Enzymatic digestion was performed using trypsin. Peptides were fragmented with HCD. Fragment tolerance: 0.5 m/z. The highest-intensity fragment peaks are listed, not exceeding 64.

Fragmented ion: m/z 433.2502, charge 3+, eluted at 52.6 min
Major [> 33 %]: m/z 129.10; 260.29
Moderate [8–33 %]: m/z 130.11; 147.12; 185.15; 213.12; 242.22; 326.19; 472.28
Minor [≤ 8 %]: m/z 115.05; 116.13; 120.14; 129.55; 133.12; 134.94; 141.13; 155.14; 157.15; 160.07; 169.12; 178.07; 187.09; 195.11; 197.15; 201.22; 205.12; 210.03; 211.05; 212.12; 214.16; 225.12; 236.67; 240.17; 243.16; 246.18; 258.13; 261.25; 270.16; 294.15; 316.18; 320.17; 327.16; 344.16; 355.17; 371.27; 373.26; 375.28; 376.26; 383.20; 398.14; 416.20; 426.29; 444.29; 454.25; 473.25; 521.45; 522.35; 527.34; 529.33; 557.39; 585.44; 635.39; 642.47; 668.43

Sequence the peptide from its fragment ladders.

The neutral mass of the precursor (m/z 433.2502, 3+) is 1296.729 Da.

y series, reading in from the C-terminus, initial value water plus a proton (19.018):
y1 147.12: +128.10 = K/Q
y2 260.29: +113.17 = L/I
y3 375.28: +114.99 = D
y4 472.28: +97.00 = P
y5 585.44: +113.16 = L/I
From: last y ion; to: whole peptide (MH+); difference: 712.30 = a gap (residues unknown)

b ladder as read from the N-terminus, with a proton (1.007) as the base:
b1 157.15: +156.14 = V with the terminal +57.02
b2 270.16: +113.01 = L/I
b4 527.34: +257.18 = possibly A + W, or C(+57.02) + P, or E + K/Q, or R + T

Across the two ladders, b 527.34 to the complement of y 585.44: 185.96 = possibly W, or A + D, or E + G, or S + V

These singly charged ions give only part of the sequence: (+57.02)-VL[257.18 Da][185.96 Da]LPDL(K/Q). Any L could be I.

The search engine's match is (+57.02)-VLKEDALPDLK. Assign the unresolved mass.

- KE: calculated 257.138, observed 257.18
- DA: calculated 186.064, observed 185.96
Peptide mass: 1296.729 Da (calculated).

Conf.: 0.85
Identified fragments:
- y1 +K, 147.12
- y2 +L, 260.29
- y3 +D, 375.28
- y4 +P, 472.28
- y5 +L, 585.44
- b1 +(+57.02)-V, 157.15
- b2 +L, 270.16
- b4 +KE, 527.34
- a1 or y1-H2O, 129.10
- a2 or y2-H2O, 242.22
- y3 iso1, 376.26
- y4 iso1, 473.25